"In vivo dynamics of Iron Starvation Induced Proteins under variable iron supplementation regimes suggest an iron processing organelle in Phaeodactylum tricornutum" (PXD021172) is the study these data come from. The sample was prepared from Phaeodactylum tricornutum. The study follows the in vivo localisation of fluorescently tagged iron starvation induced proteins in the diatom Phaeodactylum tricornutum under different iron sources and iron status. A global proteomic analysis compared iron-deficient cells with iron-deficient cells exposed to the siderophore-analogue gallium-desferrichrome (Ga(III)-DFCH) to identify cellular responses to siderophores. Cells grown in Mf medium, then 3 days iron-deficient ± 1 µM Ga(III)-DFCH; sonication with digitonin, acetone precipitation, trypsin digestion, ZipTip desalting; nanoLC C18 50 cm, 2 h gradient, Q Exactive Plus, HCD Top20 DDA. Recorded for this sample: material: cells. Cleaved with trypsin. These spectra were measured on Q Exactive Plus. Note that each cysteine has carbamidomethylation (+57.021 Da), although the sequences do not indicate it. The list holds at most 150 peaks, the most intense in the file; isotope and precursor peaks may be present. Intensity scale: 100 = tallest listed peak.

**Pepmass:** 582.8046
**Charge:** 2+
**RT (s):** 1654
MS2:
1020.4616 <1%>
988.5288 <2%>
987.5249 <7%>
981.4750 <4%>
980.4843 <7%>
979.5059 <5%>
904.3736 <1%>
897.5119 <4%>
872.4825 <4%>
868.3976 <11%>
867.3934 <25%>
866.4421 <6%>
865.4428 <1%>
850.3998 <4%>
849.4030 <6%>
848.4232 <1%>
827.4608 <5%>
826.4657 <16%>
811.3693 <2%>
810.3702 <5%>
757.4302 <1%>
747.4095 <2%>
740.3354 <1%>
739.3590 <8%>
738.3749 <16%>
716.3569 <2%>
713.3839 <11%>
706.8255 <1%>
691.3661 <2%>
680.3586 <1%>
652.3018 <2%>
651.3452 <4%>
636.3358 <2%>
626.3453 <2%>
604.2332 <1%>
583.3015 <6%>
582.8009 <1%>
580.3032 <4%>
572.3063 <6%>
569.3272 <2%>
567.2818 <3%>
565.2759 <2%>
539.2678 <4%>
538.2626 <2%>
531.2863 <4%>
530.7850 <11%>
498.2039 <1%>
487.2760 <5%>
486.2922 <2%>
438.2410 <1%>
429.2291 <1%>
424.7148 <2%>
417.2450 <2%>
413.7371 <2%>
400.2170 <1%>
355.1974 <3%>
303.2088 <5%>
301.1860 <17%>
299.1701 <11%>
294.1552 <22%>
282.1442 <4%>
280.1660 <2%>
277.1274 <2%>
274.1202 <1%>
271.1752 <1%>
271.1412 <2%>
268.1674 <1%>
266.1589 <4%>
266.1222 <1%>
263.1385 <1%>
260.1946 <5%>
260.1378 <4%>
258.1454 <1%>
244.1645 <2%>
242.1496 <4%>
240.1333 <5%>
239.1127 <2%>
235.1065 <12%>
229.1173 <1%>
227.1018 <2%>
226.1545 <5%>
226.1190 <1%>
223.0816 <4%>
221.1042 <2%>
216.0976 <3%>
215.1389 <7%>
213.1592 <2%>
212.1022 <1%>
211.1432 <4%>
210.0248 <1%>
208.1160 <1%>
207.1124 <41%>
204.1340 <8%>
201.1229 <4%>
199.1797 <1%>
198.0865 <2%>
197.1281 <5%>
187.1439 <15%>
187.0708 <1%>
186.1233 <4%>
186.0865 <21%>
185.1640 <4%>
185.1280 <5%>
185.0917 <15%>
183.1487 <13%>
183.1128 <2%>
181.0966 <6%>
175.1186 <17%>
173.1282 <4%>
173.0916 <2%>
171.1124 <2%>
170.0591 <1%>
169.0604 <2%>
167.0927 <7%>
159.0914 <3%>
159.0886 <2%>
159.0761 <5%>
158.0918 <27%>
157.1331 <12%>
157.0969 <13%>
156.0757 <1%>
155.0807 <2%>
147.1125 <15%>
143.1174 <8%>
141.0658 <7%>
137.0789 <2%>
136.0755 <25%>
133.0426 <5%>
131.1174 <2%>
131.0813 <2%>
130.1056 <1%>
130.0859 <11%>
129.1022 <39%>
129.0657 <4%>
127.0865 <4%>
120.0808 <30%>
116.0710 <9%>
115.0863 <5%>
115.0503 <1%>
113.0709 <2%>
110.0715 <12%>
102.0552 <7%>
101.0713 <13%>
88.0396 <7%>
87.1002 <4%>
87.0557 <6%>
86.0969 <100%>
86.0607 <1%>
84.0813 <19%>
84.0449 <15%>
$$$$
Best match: NALQSAYNGVK (0.98)
Chemical formula: C50H81N15O17
Theoretical neutral mass: 1163.5935 Da
Precursor error: +1.0 ppm
Matched intensity: 38%
Organism: Phaeodactylum tricornutum
Measured neutral mass: 1163.595 Da
Fragment matches:
84.0449	Imm-Q-NH3
84.0813	Imm-K-NH3
86.0969	Imm-L/I
87.0557	a1
87.1002	Imm-L/I 13C
101.0713	Imm-Q
129.1022	y1-H2O
130.0859	y1-NH3
130.1056	y1-H2O 13C
136.0755	Imm-Y
137.0789	Imm-Y 13C
147.1125	y1
158.0918	a2
169.0604	b2-NH3
186.0865	b2
271.1412	int(NGV)
271.1752	a3
282.1442	b3-NH3
299.1701	b3
400.2170	y4-NH3
417.2450	y4
424.7148	y8-H2O^2
567.2818	b6-H2O
580.3032	y5
582.8009	parent^2
651.3452	y6
738.3749	y7
848.4232	y8-H2O
849.4030	y8-NH3
850.3998	y8-NH3 13C
866.4421	y8
979.5059	y9